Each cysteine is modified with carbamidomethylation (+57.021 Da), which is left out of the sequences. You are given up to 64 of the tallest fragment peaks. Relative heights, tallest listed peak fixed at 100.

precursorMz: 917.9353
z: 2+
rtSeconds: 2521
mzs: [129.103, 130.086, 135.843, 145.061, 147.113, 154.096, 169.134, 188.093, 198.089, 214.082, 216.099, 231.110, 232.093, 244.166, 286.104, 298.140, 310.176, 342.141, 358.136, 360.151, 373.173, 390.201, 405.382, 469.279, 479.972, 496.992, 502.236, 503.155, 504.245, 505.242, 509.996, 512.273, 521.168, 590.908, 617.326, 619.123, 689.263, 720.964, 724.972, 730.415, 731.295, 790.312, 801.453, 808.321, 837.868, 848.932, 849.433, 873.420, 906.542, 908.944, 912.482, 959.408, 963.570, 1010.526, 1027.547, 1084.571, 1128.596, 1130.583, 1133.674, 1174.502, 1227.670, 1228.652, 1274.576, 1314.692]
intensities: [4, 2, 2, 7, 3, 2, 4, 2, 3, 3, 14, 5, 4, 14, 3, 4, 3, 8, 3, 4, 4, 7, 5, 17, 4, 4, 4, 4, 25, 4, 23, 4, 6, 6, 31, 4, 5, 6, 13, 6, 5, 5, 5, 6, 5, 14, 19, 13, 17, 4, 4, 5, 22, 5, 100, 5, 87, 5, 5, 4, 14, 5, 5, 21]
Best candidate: SGSQ[Deamidated]CSVTPEAILNNEK, confident
Molecular formula: C74H123N21O31S | Mass error: +7.9 ppm | Explained intensity: 55% | Backbone bonds with an ion: 12 of 16 | From protein: Palmitoyltransferase ZDHHC11 (ZDHHC11, Q9H8X9) | Location: 5-21 | Order not shown by the fragments: S1-G2, Q4-C5, P9-E10, N15-E16
Ion assignments: y1 +K 147.113, y3 +NE 390.201, y4 +N 504.245, y5 +L 617.326, y6 +I 730.415, y7 +A 801.453, y9 +PE 1027.547, y10 +T 1128.596, y11 +V 1227.670, y12 +S 1314.692, b2 +SG 145.061, b3 +S 232.093, b5 +Q[Deamidated]C 521.168, b8 +SVT 808.321, y1-H2O 129.103, y1-NH3 130.086, y3-NH3 373.173, y8-H2O 912.482, y9-NH3 1010.526, b3-H2O 214.082, b5-H2O 503.155, b7-H2O 689.263, b8-H2O 790.312, PEA internal 298.140, NNE internal 358.136

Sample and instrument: The sample originates from Homo sapiens. For digestion, trypsin was used. Precursor fragmentation: HCD.